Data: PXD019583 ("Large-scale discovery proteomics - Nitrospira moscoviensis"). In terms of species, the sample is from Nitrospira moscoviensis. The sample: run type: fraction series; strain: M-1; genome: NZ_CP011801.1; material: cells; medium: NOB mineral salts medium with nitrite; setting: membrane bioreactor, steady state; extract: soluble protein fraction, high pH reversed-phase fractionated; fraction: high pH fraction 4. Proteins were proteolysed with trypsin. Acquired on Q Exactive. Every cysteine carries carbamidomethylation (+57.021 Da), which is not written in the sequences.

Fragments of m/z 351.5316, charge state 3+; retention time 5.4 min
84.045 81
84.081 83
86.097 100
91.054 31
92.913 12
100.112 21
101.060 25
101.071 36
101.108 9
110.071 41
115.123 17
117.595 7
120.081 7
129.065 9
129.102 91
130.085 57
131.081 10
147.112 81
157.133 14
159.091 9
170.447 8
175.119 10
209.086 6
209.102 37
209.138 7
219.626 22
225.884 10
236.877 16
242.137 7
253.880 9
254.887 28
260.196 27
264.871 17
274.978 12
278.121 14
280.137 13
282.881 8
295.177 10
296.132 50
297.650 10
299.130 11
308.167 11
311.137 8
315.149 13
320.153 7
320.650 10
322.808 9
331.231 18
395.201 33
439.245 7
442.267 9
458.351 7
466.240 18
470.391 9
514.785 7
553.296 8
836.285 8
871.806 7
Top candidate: SAHVAQQALK - 99%
PTMs: none
Formula: C45H77N15O14
Theoretical neutral mass: 1051.5774 Da
Precursor error: -4.2 ppm
Backbone bonds with an ion: 7 of 9
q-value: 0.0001
Protein: Aconitate hydratase A (acnA, A0A0K2G845)
Location: 367-376
Protein's organism: Nitrospira moscoviensis
Measured neutral mass: 1051.573 Da
Annotated peaks: 147.11 -> y1, 260.20 -> y2, 331.23 -> y3, 296.13 -> b3, 395.20 -> b4, 466.24 -> b5, 297.65 -> b6^2, 129.10 -> y1-H2O, 130.09 -> y1-NH3, 442.27 -> y4-NH3, 439.25 -> y8-NH3^2, 278.12 -> b3-H2O, 131.08 -> a2, 84.05 -> Q-NH3 immonium, 84.08 -> K-NH3 immonium, 86.10 -> L/I immonium, 101.07 -> Q immonium, 110.07 -> H immonium